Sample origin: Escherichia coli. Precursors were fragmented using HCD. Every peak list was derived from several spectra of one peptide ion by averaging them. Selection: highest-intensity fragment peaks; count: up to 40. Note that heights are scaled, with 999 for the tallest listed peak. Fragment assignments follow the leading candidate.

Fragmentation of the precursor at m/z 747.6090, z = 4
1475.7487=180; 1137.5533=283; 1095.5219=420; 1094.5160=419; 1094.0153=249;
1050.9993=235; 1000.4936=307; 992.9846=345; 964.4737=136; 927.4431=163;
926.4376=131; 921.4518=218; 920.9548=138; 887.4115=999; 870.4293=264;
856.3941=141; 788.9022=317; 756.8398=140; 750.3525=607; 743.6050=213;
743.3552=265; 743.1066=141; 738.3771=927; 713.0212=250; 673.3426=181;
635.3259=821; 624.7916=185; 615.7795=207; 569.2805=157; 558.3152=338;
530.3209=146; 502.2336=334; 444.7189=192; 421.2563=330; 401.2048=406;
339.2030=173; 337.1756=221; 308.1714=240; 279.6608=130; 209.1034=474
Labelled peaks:
- y6, 635.3259
- y7 +N(deam), 750.3525
- y8 +H, 887.4115
- y9 +I, 1000.4936
- y10 +H, 1137.5533
- y10++, 569.2805
- y13 +PLQ, 1475.7487
- y13++, 738.3771
- y14++ +T, 788.9022
- y15++ +Y, 870.4293
- y16++ +T, 920.9548
- y17++ +S, 964.4737
- y18++ +G, 992.9846
- y20++ +SN(deam), 1094.0153
- y23+++ +HN(deam)Q, 856.3941
- b2 +HA, 209.1034
- b3 +V, 308.1714
- b4 +I, 421.2563
- b5 +H, 558.3152
- b5++, 279.6608
- b6 +N(deam), 673.3426
- b6++, 337.1756
- b7++ +Q, 401.2048
- b8++ +S, 444.7189
- b9++ +N(deam), 502.2336
- b14++, 756.8398
- b19++, 1050.9993
- b12-H2O++, 615.7795
- a5, 530.3209
- p-H2O++++, 743.1066
- p-NH3++++, 743.3552
- PLQ internal, 339.2030
- p-NH3++++ M+1, 743.6050
- y16++ M+1, 921.4518
- y20++ M+1, 1094.5160
Possible peptides: {"HAVIHN(deam)QSN(deam)GSTYTPLQHIHN(deam)GQGAFR": "99%"}
Modified residues: deamidation on N6, deamidation on N9 and deamidation on N21; Chemical formula: C129H191N41O42; Calculated monoisotopic mass: 2986.4070 Da; Organism: Escherichia coli